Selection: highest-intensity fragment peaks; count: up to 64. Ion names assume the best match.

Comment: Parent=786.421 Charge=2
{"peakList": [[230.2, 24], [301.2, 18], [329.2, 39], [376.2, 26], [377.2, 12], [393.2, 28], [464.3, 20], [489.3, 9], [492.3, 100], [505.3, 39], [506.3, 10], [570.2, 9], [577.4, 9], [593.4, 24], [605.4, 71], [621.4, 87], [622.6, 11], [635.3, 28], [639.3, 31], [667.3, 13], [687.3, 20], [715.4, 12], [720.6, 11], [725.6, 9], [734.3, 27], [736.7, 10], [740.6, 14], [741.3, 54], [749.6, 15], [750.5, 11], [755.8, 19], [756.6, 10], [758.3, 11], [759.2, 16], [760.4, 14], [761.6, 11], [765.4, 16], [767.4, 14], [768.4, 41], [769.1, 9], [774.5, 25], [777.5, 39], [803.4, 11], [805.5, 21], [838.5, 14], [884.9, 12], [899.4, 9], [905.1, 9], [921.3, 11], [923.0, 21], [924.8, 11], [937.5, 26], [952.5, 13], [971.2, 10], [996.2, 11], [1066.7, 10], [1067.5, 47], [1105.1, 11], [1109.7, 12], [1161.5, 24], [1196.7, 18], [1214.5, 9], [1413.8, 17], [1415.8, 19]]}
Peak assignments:
376.2 → y1
377.2 → b1
505.3 → y2
506.3 → b2
635.3 → b3
734.3 → b4
767.4 → y4
777.5 → precursor-H2O^2+
805.5 → b5
838.5 → y5
937.5 → y6
952.5 → b6
1066.7 → y7
1067.5 → b7
1196.7 → b8
Likeliest peptide: (+229.16)-FEEVAFDEK(+229.16)
Certainty: high
Mods: a TMT 6/10/11-plex tag on the N-terminus and a TMT 6/10/11-plex tag on K9; Molecular formula: C67[13C]8H112N12[15N]2O22; Monoisotopic mass: 1570.8285 Da; Explained intensity: 25%; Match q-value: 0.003; Taxon: Rattus norvegicus

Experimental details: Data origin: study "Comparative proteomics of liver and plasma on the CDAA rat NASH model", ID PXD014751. The sample was taken from Rattus norvegicus. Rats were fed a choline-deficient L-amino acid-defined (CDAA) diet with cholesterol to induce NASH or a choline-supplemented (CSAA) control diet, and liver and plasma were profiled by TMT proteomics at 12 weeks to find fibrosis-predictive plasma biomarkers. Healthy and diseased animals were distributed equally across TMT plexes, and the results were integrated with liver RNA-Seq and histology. Experimental condition: strain: Han Wistar (RjHan:WI); time: 12 weeks on diet; diet: CDAA and CSAA animals mixed in one TMT plex. For digestion, trypsin was used. The spectra come from Orbitrap Fusion Lumos, and fragmentation was by CID. Fragment tolerance: 0.5 m/z.